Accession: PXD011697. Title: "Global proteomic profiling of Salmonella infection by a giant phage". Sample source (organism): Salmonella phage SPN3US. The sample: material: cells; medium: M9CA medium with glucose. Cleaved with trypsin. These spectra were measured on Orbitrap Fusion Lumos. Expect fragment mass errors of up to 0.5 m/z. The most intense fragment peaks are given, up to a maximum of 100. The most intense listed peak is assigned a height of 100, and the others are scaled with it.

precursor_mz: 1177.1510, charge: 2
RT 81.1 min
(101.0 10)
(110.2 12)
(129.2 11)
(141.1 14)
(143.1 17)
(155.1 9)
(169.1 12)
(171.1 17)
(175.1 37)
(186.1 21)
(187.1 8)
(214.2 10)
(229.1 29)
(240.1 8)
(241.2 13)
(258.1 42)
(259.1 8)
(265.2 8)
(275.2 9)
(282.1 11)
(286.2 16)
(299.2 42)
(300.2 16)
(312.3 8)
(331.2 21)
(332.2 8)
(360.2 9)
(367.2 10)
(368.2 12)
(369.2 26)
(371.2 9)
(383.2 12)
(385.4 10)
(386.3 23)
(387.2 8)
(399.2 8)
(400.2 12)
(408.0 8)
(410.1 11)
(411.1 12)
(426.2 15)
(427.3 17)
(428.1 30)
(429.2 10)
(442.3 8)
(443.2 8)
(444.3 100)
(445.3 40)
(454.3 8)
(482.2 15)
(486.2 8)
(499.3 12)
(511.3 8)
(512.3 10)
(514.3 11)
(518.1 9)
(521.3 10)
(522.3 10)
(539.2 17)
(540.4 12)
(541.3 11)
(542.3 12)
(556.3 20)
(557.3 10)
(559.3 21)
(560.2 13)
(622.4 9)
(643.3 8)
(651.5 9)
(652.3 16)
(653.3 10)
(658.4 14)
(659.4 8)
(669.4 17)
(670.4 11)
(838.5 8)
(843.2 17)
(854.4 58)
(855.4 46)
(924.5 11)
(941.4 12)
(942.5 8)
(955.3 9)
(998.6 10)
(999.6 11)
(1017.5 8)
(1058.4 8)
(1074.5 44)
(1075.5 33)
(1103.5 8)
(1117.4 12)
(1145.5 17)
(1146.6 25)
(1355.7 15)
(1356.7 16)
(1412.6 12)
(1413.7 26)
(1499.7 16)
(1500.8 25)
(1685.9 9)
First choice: GIQEQLK(+57.02)SGPLAGYPVVDLGVR [likely]
Identified fragments: 143.1 (a2) | 171.1 (b2) | 175.1 (y1) | 282.1 (b3-NH3) | 299.2 (b3) | 331.2 (y3) | 400.2 (a4) | 410.1 (b4-H2O) | 426.2 (y4-H2O) | 427.3 (y4-NH3) | 428.1 (b4) | 429.2 (b4 isotope) | 444.3 (y4) | 445.3 (y4 isotope) | 539.2 (b5-NH3) | 542.3 (y5-NH3) | 556.3 (b5) | 557.3 (b5 isotope) | 559.3 (y5) | 652.3 (b6-NH3) | 658.4 (y6) | 659.4 (y6 isotope) | 669.4 (b6) | 843.2 (y16^2+) | 854.4 (b7 or y8) | 924.5 (b8-NH3) | 941.4 (b8) | 942.5 (b8 isotope) | 998.6 (b9) | 999.6 (y9-H2O) | 1017.5 (y9) | 1074.5 (y10) | 1075.5 (y10 isotope) | 1145.5 (y11) | 1355.7 (y13) | 1412.6 (y14) | 1499.7 (y15 or b14)